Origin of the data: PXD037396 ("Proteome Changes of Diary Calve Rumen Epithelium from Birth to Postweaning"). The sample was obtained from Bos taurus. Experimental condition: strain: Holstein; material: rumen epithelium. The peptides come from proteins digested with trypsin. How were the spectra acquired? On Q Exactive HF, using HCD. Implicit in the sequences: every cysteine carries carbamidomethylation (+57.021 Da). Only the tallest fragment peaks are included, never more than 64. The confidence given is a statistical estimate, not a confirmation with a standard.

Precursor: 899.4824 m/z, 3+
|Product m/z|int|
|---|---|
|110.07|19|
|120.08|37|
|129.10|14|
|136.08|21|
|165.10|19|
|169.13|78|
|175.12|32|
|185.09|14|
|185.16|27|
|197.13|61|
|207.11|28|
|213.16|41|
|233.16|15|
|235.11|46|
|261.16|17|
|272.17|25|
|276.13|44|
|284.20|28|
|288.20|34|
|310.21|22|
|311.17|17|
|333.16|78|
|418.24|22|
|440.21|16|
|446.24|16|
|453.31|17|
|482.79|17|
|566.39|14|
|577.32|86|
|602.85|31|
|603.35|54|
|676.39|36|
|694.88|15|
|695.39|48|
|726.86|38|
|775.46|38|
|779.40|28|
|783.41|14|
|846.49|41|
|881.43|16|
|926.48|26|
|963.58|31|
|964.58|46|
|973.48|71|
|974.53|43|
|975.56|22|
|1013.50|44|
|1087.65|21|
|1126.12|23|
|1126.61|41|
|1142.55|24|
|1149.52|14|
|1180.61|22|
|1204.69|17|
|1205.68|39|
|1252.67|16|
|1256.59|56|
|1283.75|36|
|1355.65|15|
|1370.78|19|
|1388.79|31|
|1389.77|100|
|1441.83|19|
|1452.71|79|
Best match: FQGLPEGVQEGLASPVLQAVVPAHPR, probability 99%
Modified residues: none
Intensity explained: 34%
Backbone bonds with an ion: 14 of 25
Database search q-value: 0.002
From protein: V-set and immunoglobulin domain containing 10 like (VSIG10L, F1MKV3)
Location: 564-589
Taxon: Bos taurus
Order not shown by the fragments: F1-Q2, P5-G11, P15-V16, L17-Q18, P22-H24
Fragment matches: 175.12 y1, 272.17 y2, 577.32 y5, 676.39 y6, 775.46 y7, 846.49 y8, 1087.65 y10, 1283.75 y12, 1370.78 y13, 1441.83 y14, 1126.12 y22++, 276.13 b2, 333.16 b3, 446.24 b4, 1142.55 b11, 975.56 y19-H2O++, 1252.67 b25-H2O++, 418.24 a4, 310.21 int(PVL), 110.07 immonium H, 120.08 immonium F, 1126.61 y22++ M+1
Likely interfering peptide: AYLPVNESFGFTADLR (2+, m/z 900.45): 235.11 b2, 288.20 y2, 779.40 y7, 926.48 y8, 1013.50 y9, 1256.59 y11, 1355.65 y12, 1452.71 y13